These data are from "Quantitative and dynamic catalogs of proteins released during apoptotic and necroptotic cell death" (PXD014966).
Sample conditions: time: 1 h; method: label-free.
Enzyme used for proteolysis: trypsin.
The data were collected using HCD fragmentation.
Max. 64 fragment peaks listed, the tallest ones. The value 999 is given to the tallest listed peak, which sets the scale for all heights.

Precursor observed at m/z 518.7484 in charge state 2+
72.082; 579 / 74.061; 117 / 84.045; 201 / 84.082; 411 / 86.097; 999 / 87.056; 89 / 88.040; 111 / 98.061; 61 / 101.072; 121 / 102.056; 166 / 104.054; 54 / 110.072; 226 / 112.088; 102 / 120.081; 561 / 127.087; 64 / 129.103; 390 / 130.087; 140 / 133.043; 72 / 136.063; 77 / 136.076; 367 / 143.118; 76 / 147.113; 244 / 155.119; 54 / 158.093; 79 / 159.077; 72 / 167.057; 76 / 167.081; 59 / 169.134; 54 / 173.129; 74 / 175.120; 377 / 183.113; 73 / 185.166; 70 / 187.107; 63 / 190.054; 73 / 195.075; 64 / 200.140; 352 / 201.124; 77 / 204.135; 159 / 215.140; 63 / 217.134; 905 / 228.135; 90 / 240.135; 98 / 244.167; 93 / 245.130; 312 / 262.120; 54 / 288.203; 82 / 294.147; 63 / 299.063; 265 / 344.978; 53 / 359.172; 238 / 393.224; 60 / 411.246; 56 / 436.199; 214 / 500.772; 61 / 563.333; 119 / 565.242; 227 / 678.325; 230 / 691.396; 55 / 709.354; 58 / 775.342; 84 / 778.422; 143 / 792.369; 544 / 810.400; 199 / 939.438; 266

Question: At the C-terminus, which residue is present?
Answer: It is arginine (R).

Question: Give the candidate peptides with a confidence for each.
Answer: {"PFNLETC(+57.02)R": "confident"}

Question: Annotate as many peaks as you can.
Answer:
immonium T 74.061
immonium E-H2O 84.045
immonium L/I 86.097
immonium N 87.056
immonium E 102.056
immonium R-NH3 112.088
immonium F 120.081
immonium C(cam) 133.043
y1-NH3 158.093
y1 175.120
NL-CO internal 200.140
a2 217.134
NL internal 228.135
b2 245.130
FN internal 262.120
b3 359.172
y3 436.199
y4 565.242
y5 678.325
y6-NH3 775.342
y6 792.369
y7 939.438

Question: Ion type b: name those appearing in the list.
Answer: b2 and b3.

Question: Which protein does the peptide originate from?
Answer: Sorcin (SRI, P30626), residues 69 to 76.